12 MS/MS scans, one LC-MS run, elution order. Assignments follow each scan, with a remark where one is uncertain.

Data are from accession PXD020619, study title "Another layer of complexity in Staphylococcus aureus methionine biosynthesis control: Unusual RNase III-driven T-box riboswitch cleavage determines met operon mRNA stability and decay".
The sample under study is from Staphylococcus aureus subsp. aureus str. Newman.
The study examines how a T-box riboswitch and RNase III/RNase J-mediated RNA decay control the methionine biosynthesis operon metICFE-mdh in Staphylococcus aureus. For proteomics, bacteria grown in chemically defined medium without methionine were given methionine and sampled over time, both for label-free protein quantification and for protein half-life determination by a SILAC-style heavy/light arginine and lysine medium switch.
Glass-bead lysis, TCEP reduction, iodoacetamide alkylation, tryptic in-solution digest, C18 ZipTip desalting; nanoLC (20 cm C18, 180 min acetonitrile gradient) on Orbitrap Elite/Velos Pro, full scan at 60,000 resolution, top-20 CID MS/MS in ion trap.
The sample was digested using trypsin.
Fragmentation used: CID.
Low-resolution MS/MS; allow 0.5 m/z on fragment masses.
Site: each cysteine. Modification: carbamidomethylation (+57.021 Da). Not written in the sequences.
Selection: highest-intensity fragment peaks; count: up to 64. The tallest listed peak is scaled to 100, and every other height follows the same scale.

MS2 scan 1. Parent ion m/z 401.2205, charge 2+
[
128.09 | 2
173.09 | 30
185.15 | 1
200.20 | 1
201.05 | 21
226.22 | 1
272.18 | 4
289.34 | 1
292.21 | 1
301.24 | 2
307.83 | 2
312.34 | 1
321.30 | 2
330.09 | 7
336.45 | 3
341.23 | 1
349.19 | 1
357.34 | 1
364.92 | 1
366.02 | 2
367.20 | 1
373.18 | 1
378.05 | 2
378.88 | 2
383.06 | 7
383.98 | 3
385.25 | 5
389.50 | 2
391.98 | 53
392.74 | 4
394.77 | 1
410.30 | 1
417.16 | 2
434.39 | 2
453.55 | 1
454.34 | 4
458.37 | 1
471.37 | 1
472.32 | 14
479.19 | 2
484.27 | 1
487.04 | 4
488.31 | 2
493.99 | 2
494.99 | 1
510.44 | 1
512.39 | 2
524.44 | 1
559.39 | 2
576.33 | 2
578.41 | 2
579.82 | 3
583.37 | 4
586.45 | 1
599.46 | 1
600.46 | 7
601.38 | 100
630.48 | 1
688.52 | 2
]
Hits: {"SIESLSR(+10)": "65%", "SLESLSR(+10)": "30%"}
These differ only by I and L, which have the same mass.
Ions assigned under the best match:
[
128.09 | 2 [?]
173.09 | 30 [a2]
185.15 | 1 [?]
200.20 | 1 [?]
201.05 | 21 [b2]
226.22 | 1 [?]
272.18 | 4 [y2]
289.34 | 1 [?]
292.21 | 1 [?]
301.24 | 2 [?]
307.83 | 2 [?]
312.34 | 1 [?]
321.30 | 2 [?]
330.09 | 7 [b3]
336.45 | 3 [?]
341.23 | 1 [?]
349.19 | 1 [?]
357.34 | 1 [?]
364.92 | 1 [?]
366.02 | 2 [?]
367.20 | 1 [?]
373.18 | 1 [?]
378.05 | 2 [?]
378.88 | 2 [?]
383.06 | 7 [?]
383.98 | 3 [?]
385.25 | 5 [y3]
389.50 | 2 [?]
391.98 | 53 [prec-18^2+]
392.74 | 4 [?]
394.77 | 1 [?]
410.30 | 1 [?]
417.16 | 2 [?]
434.39 | 2 [?]
453.55 | 1 [?]
454.34 | 4 [y4-18]
458.37 | 1 [?]
471.37 | 1 [?]
472.32 | 14 [y4]
479.19 | 2 [?]
484.27 | 1 [?]
487.04 | 4 [?]
488.31 | 2 [?]
493.99 | 2 [?]
494.99 | 1 [?]
510.44 | 1 [?]
512.39 | 2 [?]
524.44 | 1 [?]
559.39 | 2 [?]
576.33 | 2 [?]
578.41 | 2 [?]
579.82 | 3 [?]
583.37 | 4 [y5-18]
586.45 | 1 [?]
599.46 | 1 [?]
600.46 | 7 [?]
601.38 | 100 [y5]
630.48 | 1 [?]
688.52 | 2 [?]
]

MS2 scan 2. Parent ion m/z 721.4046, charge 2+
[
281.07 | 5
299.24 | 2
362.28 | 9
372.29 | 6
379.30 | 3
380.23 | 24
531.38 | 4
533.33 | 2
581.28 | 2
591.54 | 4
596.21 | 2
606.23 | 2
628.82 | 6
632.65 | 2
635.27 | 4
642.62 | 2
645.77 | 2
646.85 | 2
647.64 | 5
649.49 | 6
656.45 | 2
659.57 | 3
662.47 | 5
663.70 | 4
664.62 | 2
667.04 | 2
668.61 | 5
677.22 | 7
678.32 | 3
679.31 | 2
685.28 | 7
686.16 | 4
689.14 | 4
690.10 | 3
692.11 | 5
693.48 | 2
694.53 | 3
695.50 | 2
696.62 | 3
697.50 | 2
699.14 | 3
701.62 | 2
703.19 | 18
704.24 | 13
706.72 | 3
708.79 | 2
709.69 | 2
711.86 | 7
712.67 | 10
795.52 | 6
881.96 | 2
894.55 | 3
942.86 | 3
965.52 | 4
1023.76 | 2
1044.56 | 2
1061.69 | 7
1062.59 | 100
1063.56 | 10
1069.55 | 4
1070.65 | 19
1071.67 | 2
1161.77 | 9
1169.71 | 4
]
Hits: {"SGK(+8)VPAVVYGYGTK(+8)": "99%"}
Source protein: Large ribosomal subunit protein bL25 (rplY, Q99WA2) | Species: Staphylococcus aureus
Ions assigned:
[
281.07 | 5 [b3]
299.24 | 2 [?]
362.28 | 9 [b4-18]
372.29 | 6 [?]
379.30 | 3 [?]
380.23 | 24 [b4]
531.38 | 4 [b6-17]
533.33 | 2 [y5]
581.28 | 2 [?]
591.54 | 4 [?]
596.21 | 2 [?]
606.23 | 2 [?]
628.82 | 6 [?]
632.65 | 2 [?]
635.27 | 4 [?]
642.62 | 2 [?]
645.77 | 2 [?]
646.85 | 2 [?]
647.64 | 5 [?]
649.49 | 6 [?]
656.45 | 2 [?]
659.57 | 3 [?]
662.47 | 5 [?]
663.70 | 4 [?]
664.62 | 2 [?]
667.04 | 2 [?]
668.61 | 5 [?]
677.22 | 7 [?]
678.32 | 3 [?]
679.31 | 2 [?]
685.28 | 7 [?]
686.16 | 4 [?]
689.14 | 4 [?]
690.10 | 3 [?]
692.11 | 5 [?]
693.48 | 2 [?]
694.53 | 3 [?]
695.50 | 2 [?]
696.62 | 3 [?]
697.50 | 2 [?]
699.14 | 3 [?]
701.62 | 2 [?]
703.19 | 18 [?]
704.24 | 13 [?]
706.72 | 3 [?]
708.79 | 2 [?]
709.69 | 2 [?]
711.86 | 7 [?]
712.67 | 10 [prec-18^2+]
795.52 | 6 [y7]
881.96 | 2 [?]
894.55 | 3 [y8]
942.86 | 3 [?]
965.52 | 4 [y9]
1023.76 | 2 [?]
1044.56 | 2 [y10-18]
1061.69 | 7 [?]
1062.59 | 100 [y10]
1063.56 | 10 [y10 isotope]
1069.55 | 4 [?]
1070.65 | 19 [?]
1071.67 | 2 [?]
1161.77 | 9 [y11]
1169.71 | 4 [b12-17]
]

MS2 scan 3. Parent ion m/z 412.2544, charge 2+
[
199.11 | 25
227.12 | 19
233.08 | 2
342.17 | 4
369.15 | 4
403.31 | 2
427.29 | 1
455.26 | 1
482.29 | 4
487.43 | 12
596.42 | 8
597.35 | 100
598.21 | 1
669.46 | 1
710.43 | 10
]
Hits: {"LLDIVDK(+8)": "99%"}
Ions assigned:
[
199.11 | 25 [a2]
227.12 | 19 [b2]
233.08 | 2 [?]
342.17 | 4 [b3]
369.15 | 4 [y3]
403.31 | 2 [?]
427.29 | 1 [?]
455.26 | 1 [b4]
482.29 | 4 [y4]
487.43 | 12 [?]
596.42 | 8 [?]
597.35 | 100 [y5]
598.21 | 1 [y5 isotope]
669.46 | 1 [b6]
710.43 | 10 [y6]
]

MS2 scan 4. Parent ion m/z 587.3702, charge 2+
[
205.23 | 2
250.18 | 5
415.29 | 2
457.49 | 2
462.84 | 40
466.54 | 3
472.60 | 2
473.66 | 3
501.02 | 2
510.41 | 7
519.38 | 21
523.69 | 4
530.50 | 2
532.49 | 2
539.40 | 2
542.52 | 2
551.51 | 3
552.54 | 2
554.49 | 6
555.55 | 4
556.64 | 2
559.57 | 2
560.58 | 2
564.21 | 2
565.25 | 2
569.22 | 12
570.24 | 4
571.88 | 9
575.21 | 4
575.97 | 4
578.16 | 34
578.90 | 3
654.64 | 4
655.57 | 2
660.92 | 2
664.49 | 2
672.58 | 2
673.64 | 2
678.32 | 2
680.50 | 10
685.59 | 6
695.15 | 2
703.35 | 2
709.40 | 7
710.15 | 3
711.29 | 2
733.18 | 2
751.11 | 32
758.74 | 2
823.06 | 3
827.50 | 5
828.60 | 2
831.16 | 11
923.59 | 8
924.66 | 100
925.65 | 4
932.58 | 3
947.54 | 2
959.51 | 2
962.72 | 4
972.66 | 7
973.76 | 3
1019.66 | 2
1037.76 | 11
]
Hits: {"K(+8)LPFGIGQIGK(+8)": "99%"}
Source protein: Glycine--tRNA ligase (glyQS, A6QHA8) | Species: Staphylococcus aureus
Ions assigned:
[
205.23 | 2 [?]
250.18 | 5 [b2]
415.29 | 2 [?]
457.49 | 2 [?]
462.84 | 40 [y9^2+]
466.54 | 3 [?]
472.60 | 2 [?]
473.66 | 3 [?]
501.02 | 2 [?]
510.41 | 7 [y5]
519.38 | 21 [y10^2+]
523.69 | 4 [?]
530.50 | 2 [?]
532.49 | 2 [?]
539.40 | 2 [?]
542.52 | 2 [?]
551.51 | 3 [b5]
552.54 | 2 [?]
554.49 | 6 [?]
555.55 | 4 [?]
556.64 | 2 [?]
559.57 | 2 [?]
560.58 | 2 [?]
564.21 | 2 [?]
565.25 | 2 [?]
569.22 | 12 [?]
570.24 | 4 [?]
571.88 | 9 [?]
575.21 | 4 [?]
575.97 | 4 [?]
578.16 | 34 [prec-18^2+]
578.90 | 3 [?]
654.64 | 4 [?]
655.57 | 2 [?]
660.92 | 2 [?]
664.49 | 2 [b6]
672.58 | 2 [?]
673.64 | 2 [?]
678.32 | 2 [?]
680.50 | 10 [y7]
685.59 | 6 [?]
695.15 | 2 [?]
703.35 | 2 [?]
709.40 | 7 [?]
710.15 | 3 [?]
711.29 | 2 [?]
733.18 | 2 [?]
751.11 | 32 [?]
758.74 | 2 [?]
823.06 | 3 [?]
827.50 | 5 [y8]
828.60 | 2 [y8 isotope]
831.16 | 11 [?]
923.59 | 8 [?]
924.66 | 100 [y9]
925.65 | 4 [y9 isotope]
932.58 | 3 [?]
947.54 | 2 [?]
959.51 | 2 [?]
962.72 | 4 [b9]
972.66 | 7 [?]
973.76 | 3 [?]
1019.66 | 2 [b10]
1037.76 | 11 [y10]
]

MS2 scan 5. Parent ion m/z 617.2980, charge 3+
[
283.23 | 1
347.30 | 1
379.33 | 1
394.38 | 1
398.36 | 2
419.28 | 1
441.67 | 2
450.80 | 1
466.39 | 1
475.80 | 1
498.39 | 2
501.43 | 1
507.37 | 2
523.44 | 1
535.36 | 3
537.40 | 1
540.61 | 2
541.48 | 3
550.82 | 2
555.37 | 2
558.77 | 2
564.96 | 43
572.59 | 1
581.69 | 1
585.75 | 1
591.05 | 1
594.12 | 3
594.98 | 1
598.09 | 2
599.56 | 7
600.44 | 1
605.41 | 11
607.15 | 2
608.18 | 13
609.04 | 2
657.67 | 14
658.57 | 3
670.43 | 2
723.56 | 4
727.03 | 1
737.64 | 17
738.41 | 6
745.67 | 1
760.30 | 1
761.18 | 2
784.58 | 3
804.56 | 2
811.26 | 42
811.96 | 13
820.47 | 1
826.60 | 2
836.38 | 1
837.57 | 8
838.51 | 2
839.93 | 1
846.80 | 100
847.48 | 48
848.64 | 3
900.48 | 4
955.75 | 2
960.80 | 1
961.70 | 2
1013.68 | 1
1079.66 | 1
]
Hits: {"EHANAFTELNDPIDQK(+8)": "90%"}
Source protein: Lysine--tRNA ligase (lysS, P67609) | Species: Staphylococcus aureus
Ions assigned:
[
283.23 | 1 [?]
347.30 | 1 [?]
379.33 | 1 [?]
394.38 | 1 [?]
398.36 | 2 [?]
419.28 | 1 [?]
441.67 | 2 [?]
450.80 | 1 [?]
466.39 | 1 [?]
475.80 | 1 [?]
498.39 | 2 [?]
501.43 | 1 [?]
507.37 | 2 [b9^2+]
523.44 | 1 [?]
535.36 | 3 [?]
537.40 | 1 [?]
540.61 | 2 [?]
541.48 | 3 [?]
550.82 | 2 [?]
555.37 | 2 [b10-18^2+]
558.77 | 2 [?]
564.96 | 43 [?]
572.59 | 1 [?]
581.69 | 1 [?]
585.75 | 1 [?]
591.05 | 1 [?]
594.12 | 3 [?]
594.98 | 1 [?]
598.09 | 2 [?]
599.56 | 7 [?]
600.44 | 1 [?]
605.41 | 11 [?]
607.15 | 2 [?]
608.18 | 13 [y5]
609.04 | 2 [y5 isotope]
657.67 | 14 [?]
658.57 | 3 [?]
670.43 | 2 [?]
723.56 | 4 [y6]
727.03 | 1 [?]
737.64 | 17 [?]
738.41 | 6 [?]
745.67 | 1 [?]
760.30 | 1 [?]
761.18 | 2 [?]
784.58 | 3 [b14^2+]
804.56 | 2 [?]
811.26 | 42 [?]
811.96 | 13 [?]
820.47 | 1 [?]
826.60 | 2 [?]
836.38 | 1 [?]
837.57 | 8 [y7]
838.51 | 2 [y7 isotope]
839.93 | 1 [?]
846.80 | 100 [?]
847.48 | 48 [?]
848.64 | 3 [?]
900.48 | 4 [b8]
955.75 | 2 [?]
960.80 | 1 [?]
961.70 | 2 [?]
1013.68 | 1 [?]
1079.66 | 1 [?]
]

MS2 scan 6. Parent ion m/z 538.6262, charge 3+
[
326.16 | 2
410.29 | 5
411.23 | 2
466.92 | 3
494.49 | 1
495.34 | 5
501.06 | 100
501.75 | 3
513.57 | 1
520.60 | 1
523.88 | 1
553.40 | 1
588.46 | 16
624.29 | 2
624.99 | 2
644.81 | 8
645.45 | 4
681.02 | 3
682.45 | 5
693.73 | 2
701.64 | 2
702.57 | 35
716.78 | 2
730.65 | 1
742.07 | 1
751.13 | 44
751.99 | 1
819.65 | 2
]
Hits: {"LPDIGEGIHEGEIVK(+8)": "99%"}
Ions assigned:
[
326.16 | 2 [?]
410.29 | 5 [y7^2+]
411.23 | 2 [?]
466.92 | 3 [?]
494.49 | 1 [?]
495.34 | 5 [y9^2+]
501.06 | 100 [y14^3+]
501.75 | 3 [?]
513.57 | 1 [?]
520.60 | 1 [?]
523.88 | 1 [?]
553.40 | 1 [?]
588.46 | 16 [y11^2+]
624.29 | 2 [b12^2+]
624.99 | 2 [?]
644.81 | 8 [y12^2+]
645.45 | 4 [?]
681.02 | 3 [b13^2+]
682.45 | 5 [?]
693.73 | 2 [?]
701.64 | 2 [?]
702.57 | 35 [y13^2+]
716.78 | 2 [?]
730.65 | 1 [?]
742.07 | 1 [?]
751.13 | 44 [y14^2+]
751.99 | 1 [?]
819.65 | 2 [?]
]

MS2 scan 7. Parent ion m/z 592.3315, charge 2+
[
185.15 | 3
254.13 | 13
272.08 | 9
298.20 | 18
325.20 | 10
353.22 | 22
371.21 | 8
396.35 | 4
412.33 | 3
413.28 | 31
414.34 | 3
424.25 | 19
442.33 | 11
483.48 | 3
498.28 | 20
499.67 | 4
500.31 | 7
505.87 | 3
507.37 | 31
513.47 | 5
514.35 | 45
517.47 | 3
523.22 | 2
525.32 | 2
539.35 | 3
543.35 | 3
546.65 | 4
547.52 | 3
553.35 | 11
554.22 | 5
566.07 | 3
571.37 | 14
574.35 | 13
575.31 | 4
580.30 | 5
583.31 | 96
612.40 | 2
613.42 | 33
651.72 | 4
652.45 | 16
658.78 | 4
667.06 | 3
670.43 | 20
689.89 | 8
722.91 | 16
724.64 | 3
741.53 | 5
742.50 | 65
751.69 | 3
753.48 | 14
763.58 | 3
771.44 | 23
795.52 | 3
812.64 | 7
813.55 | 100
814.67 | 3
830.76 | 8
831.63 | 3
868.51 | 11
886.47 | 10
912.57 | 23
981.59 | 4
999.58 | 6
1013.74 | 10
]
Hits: {"GLTVAEVTDLR(+10)": "99%"}
Source protein: Large ribosomal subunit protein uL10 (rplJ, A6QEJ1) | Species: Staphylococcus aureus
Ions assigned:
[
185.15 | 3 [y1]
254.13 | 13 [b3-18]
272.08 | 9 [b3]
298.20 | 18 [y2]
325.20 | 10 [?]
353.22 | 22 [b4-18]
371.21 | 8 [b4]
396.35 | 4 [y3-17]
412.33 | 3 [?]
413.28 | 31 [y3]
414.34 | 3 [?]
424.25 | 19 [b5-18]
442.33 | 11 [b5]
483.48 | 3 [?]
498.28 | 20 [?]
499.67 | 4 [?]
500.31 | 7 [?]
505.87 | 3 [?]
507.37 | 31 [y9^2+]
513.47 | 5 [?]
514.35 | 45 [y4]
517.47 | 3 [?]
523.22 | 2 [?]
525.32 | 2 [?]
539.35 | 3 [?]
543.35 | 3 [a6]
546.65 | 4 [?]
547.52 | 3 [?]
553.35 | 11 [b6-18]
554.22 | 5 [b6-18 isotope]
566.07 | 3 [?]
571.37 | 14 [b6]
574.35 | 13 [?]
575.31 | 4 [?]
580.30 | 5 [?]
583.31 | 96 [prec-18^2+]
612.40 | 2 [?]
613.42 | 33 [y5]
651.72 | 4 [?]
652.45 | 16 [b7-18]
658.78 | 4 [?]
667.06 | 3 [?]
670.43 | 20 [b7]
689.89 | 8 [?]
722.91 | 16 [?]
724.64 | 3 [?]
741.53 | 5 [?]
742.50 | 65 [y6]
751.69 | 3 [?]
753.48 | 14 [b8-18]
763.58 | 3 [?]
771.44 | 23 [b8]
795.52 | 3 [y7-18]
812.64 | 7 [?]
813.55 | 100 [y7]
814.67 | 3 [y7 isotope]
830.76 | 8 [?]
831.63 | 3 [?]
868.51 | 11 [b9-18]
886.47 | 10 [b9]
912.57 | 23 [y8]
981.59 | 4 [b10-18]
999.58 | 6 [b10]
1013.74 | 10 [y9]
]

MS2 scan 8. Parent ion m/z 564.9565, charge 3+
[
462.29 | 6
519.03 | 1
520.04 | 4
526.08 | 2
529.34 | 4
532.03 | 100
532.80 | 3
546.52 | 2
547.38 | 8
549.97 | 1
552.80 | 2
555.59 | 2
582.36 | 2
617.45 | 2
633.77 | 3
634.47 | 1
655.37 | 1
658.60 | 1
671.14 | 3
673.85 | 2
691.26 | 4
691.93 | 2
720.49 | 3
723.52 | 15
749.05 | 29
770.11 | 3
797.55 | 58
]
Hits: {"VPDDLDDFNR(+10)EIVK(+8)": "99%"}
Source protein: Uncharacterized protein SAV1875 (SAV1875, P0A0K0) | Species: Staphylococcus aureus
Ions assigned:
[
462.29 | 6 [y7^2+]
519.03 | 1 [?]
520.04 | 4 [y8^2+]
526.08 | 2 [?]
529.34 | 4 [?]
532.03 | 100 [y13^3+]
532.80 | 3 [?]
546.52 | 2 [?]
547.38 | 8 [?]
549.97 | 1 [?]
552.80 | 2 [?]
555.59 | 2 [?]
582.36 | 2 [?]
617.45 | 2 [?]
633.77 | 3 [y10^2+]
634.47 | 1 [?]
655.37 | 1 [?]
658.60 | 1 [?]
671.14 | 3 [?]
673.85 | 2 [?]
691.26 | 4 [y11^2+]
691.93 | 2 [?]
720.49 | 3 [b12^2+]
723.52 | 15 [?]
749.05 | 29 [y12^2+]
770.11 | 3 [?]
797.55 | 58 [y13^2+]
]

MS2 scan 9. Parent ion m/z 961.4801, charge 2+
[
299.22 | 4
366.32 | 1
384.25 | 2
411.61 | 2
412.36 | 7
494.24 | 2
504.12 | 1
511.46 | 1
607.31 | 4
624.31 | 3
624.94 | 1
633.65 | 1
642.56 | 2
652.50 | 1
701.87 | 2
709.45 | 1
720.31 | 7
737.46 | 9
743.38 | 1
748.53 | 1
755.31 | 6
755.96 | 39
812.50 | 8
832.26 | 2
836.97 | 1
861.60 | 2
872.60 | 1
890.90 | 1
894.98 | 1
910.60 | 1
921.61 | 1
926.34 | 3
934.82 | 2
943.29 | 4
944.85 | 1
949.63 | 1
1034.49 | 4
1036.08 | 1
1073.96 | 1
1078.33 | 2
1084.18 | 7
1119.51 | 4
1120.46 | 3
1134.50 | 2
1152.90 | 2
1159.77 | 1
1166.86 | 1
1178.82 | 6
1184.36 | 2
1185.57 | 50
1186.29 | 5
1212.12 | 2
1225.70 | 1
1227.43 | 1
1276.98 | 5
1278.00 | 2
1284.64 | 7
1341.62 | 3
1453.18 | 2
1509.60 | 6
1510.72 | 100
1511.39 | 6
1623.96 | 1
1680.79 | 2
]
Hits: {"ANLIPEVPSEEDLSWGR(+10)": "99%"}
Source protein: Glutamate--tRNA ligase (gltX, A6QEI0) | Species: Staphylococcus aureus
Ions assigned:
[
299.22 | 4 [b3]
366.32 | 1 [?]
384.25 | 2 [?]
411.61 | 2 [?]
412.36 | 7 [b4]
494.24 | 2 [?]
504.12 | 1 [?]
511.46 | 1 [?]
607.31 | 4 [?]
624.31 | 3 [?]
624.94 | 1 [?]
633.65 | 1 [?]
642.56 | 2 [?]
652.50 | 1 [?]
701.87 | 2 [?]
709.45 | 1 [?]
720.31 | 7 [b7-17]
737.46 | 9 [b7]
743.38 | 1 [y6]
748.53 | 1 [?]
755.31 | 6 [?]
755.96 | 39 [y13^2+]
812.50 | 8 [y14^2+]
832.26 | 2 [?]
836.97 | 1 [?]
861.60 | 2 [?]
872.60 | 1 [?]
890.90 | 1 [?]
894.98 | 1 [?]
910.60 | 1 [?]
921.61 | 1 [?]
926.34 | 3 [?]
934.82 | 2 [?]
943.29 | 4 [?]
944.85 | 1 [?]
949.63 | 1 [?]
1034.49 | 4 [?]
1036.08 | 1 [?]
1073.96 | 1 [?]
1078.33 | 2 [?]
1084.18 | 7 [?]
1119.51 | 4 [?]
1120.46 | 3 [?]
1134.50 | 2 [?]
1152.90 | 2 [?]
1159.77 | 1 [?]
1166.86 | 1 [?]
1178.82 | 6 [?]
1184.36 | 2 [?]
1185.57 | 50 [y10]
1186.29 | 5 [?]
1212.12 | 2 [?]
1225.70 | 1 [?]
1227.43 | 1 [?]
1276.98 | 5 [?]
1278.00 | 2 [?]
1284.64 | 7 [y11]
1341.62 | 3 [?]
1453.18 | 2 [?]
1509.60 | 6 [?]
1510.72 | 100 [y13]
1511.39 | 6 [?]
1623.96 | 1 [?]
1680.79 | 2 [?]
]

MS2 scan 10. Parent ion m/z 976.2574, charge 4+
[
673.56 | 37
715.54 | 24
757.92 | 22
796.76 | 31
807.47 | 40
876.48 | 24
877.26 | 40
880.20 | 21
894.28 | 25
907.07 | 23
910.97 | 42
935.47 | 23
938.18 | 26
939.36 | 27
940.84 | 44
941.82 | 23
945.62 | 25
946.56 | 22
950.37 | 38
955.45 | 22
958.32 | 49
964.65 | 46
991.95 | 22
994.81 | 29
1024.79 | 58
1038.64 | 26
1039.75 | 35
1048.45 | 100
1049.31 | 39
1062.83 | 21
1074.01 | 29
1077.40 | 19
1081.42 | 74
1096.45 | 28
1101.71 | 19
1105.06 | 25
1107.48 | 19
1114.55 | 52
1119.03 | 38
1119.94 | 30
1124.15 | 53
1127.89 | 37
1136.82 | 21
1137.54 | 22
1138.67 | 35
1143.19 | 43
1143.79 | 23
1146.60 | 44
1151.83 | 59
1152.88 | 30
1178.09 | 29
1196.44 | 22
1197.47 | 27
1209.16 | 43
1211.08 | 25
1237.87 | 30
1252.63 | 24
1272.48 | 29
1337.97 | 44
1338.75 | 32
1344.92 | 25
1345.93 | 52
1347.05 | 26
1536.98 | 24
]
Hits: {"AKATLTSAGATVVPSGFNKSGAVVAIAHANCMVMLPGGSR with an M+3 precursor": "20%", "AKATLTSAGATVVPSGFN(deam)KSGAVVAIAHANCMVMLPGGSR with an M+2 precursor": "15%"}
Deamidation and a 13C precursor both add about 1 Da.
Ions assigned under the best match:
[
673.56 | 37 [?]
715.54 | 24 [y13^2+]
757.92 | 22 [?]
796.76 | 31 [?]
807.47 | 40 [y15^2+]
876.48 | 24 [?]
877.26 | 40 [?]
880.20 | 21 [?]
894.28 | 25 [?]
907.07 | 23 [?]
910.97 | 42 [?]
935.47 | 23 [?]
938.18 | 26 [?]
939.36 | 27 [?]
940.84 | 44 [?]
941.82 | 23 [?]
945.62 | 25 [?]
946.56 | 22 [?]
950.37 | 38 [?]
955.45 | 22 [b11-18]
958.32 | 49 [?]
964.65 | 46 [?]
991.95 | 22 [?]
994.81 | 29 [?]
1024.79 | 58 [?]
1038.64 | 26 [?]
1039.75 | 35 [?]
1048.45 | 100 [?]
1049.31 | 39 [?]
1062.83 | 21 [?]
1074.01 | 29 [?]
1077.40 | 19 [?]
1081.42 | 74 [?]
1096.45 | 28 [?]
1101.71 | 19 [?]
1105.06 | 25 [?]
1107.48 | 19 [y10]
1114.55 | 52 [?]
1119.03 | 38 [?]
1119.94 | 30 [?]
1124.15 | 53 [?]
1127.89 | 37 [?]
1136.82 | 21 [?]
1137.54 | 22 [?]
1138.67 | 35 [?]
1143.19 | 43 [?]
1143.79 | 23 [b25^2+]
1146.60 | 44 [?]
1151.83 | 59 [?]
1152.88 | 30 [?]
1178.09 | 29 [?]
1196.44 | 22 [?]
1197.47 | 27 [?]
1209.16 | 43 [?]
1211.08 | 25 [?]
1237.87 | 30 [?]
1252.63 | 24 [?]
1272.48 | 29 [?]
1337.97 | 44 [?]
1338.75 | 32 [?]
1344.92 | 25 [?]
1345.93 | 52 [?]
1347.05 | 26 [?]
1536.98 | 24 [?]
]

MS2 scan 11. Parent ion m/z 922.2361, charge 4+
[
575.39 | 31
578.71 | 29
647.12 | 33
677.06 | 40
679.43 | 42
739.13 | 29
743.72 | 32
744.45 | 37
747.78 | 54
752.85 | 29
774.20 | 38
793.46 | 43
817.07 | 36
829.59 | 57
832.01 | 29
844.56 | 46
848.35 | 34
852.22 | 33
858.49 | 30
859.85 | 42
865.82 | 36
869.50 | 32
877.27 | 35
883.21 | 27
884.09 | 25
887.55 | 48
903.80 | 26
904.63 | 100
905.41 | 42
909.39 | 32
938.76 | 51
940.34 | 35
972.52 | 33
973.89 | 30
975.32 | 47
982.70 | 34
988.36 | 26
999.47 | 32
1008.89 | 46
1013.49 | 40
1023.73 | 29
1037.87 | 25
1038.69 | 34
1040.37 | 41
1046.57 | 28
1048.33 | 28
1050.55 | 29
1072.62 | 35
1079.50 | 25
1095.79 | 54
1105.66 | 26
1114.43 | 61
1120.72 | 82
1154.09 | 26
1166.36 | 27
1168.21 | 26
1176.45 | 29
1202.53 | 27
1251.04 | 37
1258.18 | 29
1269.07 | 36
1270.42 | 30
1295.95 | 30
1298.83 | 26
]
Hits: no peptide assigned

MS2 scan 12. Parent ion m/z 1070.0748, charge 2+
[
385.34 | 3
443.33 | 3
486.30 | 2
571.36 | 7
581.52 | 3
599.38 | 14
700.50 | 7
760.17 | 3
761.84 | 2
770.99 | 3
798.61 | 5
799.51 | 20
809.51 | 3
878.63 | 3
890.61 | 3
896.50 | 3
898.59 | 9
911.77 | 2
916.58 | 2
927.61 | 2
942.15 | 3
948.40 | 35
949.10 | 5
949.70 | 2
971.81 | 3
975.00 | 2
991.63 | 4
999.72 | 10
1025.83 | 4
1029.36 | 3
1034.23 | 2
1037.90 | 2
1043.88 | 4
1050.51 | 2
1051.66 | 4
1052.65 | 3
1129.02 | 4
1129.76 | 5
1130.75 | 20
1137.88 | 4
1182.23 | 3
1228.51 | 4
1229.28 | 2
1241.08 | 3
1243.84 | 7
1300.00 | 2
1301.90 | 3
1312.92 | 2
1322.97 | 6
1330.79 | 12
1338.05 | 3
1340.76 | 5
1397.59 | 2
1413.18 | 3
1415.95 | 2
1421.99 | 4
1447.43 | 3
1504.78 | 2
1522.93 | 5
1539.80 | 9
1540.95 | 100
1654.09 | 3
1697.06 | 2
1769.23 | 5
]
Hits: {"GVDVDIPLSIMTVVTGVSGSGK(+8)": "99%"}
Source protein: UvrABC system protein A (uvrA, A0A0H3K7M0) | Species: Staphylococcus aureus
Ions assigned:
[
385.34 | 3 [?]
443.33 | 3 [y5]
486.30 | 2 [b5]
571.36 | 7 [a6]
581.52 | 3 [?]
599.38 | 14 [y7 or b6]
700.50 | 7 [y8]
760.17 | 3 [?]
761.84 | 2 [?]
770.99 | 3 [y16^2+]
798.61 | 5 [?]
799.51 | 20 [y9]
809.51 | 3 [b8]
878.63 | 3 [b9-18]
890.61 | 3 [?]
896.50 | 3 [b9]
898.59 | 9 [y10]
911.77 | 2 [?]
916.58 | 2 [?]
927.61 | 2 [?]
942.15 | 3 [?]
948.40 | 35 [?]
949.10 | 5 [?]
949.70 | 2 [?]
971.81 | 3 [?]
975.00 | 2 [?]
991.63 | 4 [b10-18]
999.72 | 10 [y11]
1025.83 | 4 [?]
1029.36 | 3 [?]
1034.23 | 2 [?]
1037.90 | 2 [?]
1043.88 | 4 [?]
1050.51 | 2 [?]
1051.66 | 4 [?]
1052.65 | 3 [?]
1129.02 | 4 [?]
1129.76 | 5 [?]
1130.75 | 20 [y12]
1137.88 | 4 [?]
1182.23 | 3 [?]
1228.51 | 4 [?]
1229.28 | 2 [?]
1241.08 | 3 [?]
1243.84 | 7 [y13]
1300.00 | 2 [?]
1301.90 | 3 [?]
1312.92 | 2 [?]
1322.97 | 6 [?]
1330.79 | 12 [y14]
1338.05 | 3 [?]
1340.76 | 5 [b13]
1397.59 | 2 [?]
1413.18 | 3 [?]
1415.95 | 2 [?]
1421.99 | 4 [b14-18]
1447.43 | 3 [?]
1504.78 | 2 [?]
1522.93 | 5 [?]
1539.80 | 9 [?]
1540.95 | 100 [y16]
1654.09 | 3 [y17]
1697.06 | 2 [b17]
1769.23 | 5 [?]
]